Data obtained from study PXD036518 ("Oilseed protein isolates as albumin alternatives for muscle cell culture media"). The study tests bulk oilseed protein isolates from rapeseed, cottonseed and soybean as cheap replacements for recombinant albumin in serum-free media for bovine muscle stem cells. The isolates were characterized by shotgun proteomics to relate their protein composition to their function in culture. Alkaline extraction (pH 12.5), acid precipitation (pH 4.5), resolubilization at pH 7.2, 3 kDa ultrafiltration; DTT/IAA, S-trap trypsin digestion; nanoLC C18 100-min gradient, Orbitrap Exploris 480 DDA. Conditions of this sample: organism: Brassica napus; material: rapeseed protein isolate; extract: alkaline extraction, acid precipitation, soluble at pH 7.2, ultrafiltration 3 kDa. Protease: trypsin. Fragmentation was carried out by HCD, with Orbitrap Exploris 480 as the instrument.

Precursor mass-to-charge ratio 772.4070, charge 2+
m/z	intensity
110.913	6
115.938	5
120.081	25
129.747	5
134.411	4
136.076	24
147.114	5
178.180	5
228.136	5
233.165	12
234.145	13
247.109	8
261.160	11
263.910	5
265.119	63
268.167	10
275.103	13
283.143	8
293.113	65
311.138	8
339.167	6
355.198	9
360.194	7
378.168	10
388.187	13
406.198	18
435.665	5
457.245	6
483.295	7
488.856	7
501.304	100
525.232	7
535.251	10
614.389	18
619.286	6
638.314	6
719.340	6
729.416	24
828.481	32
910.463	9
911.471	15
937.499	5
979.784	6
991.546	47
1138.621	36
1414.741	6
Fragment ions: y_1 +K (147.114); y_2 +S (234.145); y_5 +PGI (501.304); y_6 +I (614.389); y_7 +D (729.416); y_8 +V (828.481); y_9 +Y (991.546); y_10 +F (1138.621); b_2 +EY (293.113); b_3 +I (406.198); y_5-H2O (483.295); b_2-H2O (275.103); b_3-H2O (388.187); b_4-H2O (535.251); a_2 (265.119); internal IF-CO (233.165); internal IF (261.160); internal IPG (268.167); internal FY-CO (283.143); internal FY (311.138); internal PGIS (355.198); internal YVD (378.168); internal FYVD (525.232); F immonium (120.081); Y immonium (136.076)
Top hit: EYIFYVDIPGISK
Probability: 99%
Mods: none; Theoretical neutral mass: 1542.7970 Da; Error: +1.6 ppm; Explained intensity: 81%; Backbone bonds with an ion: 9 of 12; Precursor neutral mass: 1542.799 Da; Order not shown by the fragments: E1-Y2, P9-I11